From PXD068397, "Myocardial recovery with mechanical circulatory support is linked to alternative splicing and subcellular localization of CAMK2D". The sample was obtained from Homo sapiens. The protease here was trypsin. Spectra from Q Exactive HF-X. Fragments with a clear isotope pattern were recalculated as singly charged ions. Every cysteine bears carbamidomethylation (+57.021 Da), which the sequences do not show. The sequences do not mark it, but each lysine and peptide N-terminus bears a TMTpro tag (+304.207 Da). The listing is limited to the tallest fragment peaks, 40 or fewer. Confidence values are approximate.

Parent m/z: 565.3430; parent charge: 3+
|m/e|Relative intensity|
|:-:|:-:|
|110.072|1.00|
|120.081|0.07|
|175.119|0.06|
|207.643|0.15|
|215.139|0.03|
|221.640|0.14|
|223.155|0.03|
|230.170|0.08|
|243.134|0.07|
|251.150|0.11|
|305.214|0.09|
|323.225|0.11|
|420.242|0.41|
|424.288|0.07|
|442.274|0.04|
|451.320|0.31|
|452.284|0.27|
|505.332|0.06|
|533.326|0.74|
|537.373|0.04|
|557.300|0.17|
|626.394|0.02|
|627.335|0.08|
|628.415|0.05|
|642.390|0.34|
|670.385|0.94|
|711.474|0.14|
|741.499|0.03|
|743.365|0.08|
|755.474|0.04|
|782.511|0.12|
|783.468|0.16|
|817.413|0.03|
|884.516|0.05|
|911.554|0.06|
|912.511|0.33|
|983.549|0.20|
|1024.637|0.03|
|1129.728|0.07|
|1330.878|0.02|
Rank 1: DLHLEAFLK, almost certain
Formula: C67[13C]14H130N14[15N]4O20
Calculated monoisotopic mass: 1693.0060 Da
Intensity explained: 78%
Protein: Rho guanine nucleotide exchange factor 37 (ARHGEF37, A1IGU5)
Protein positions: 326-334
Residues the ladder does not order: F7-L8
What each peak is: 110.072 is imm H, 120.081 is imm F, 215.139 is LE-CO internal, 223.155 is LH-CO internal, 243.134 is LE internal, 251.150 is LH internal, 305.214 is cleaved tag, 420.242 is b1, 451.320 is y1, 505.332 is a2, 533.326 is b2, 642.390 is a3, 670.385 is b3, 711.474 is y3, 755.474 is a4, 782.511 is y4, 783.468 is b4, 884.516 is a5, 911.554 is y5, 912.511 is b5, 983.549 is b6, 1024.637 is y6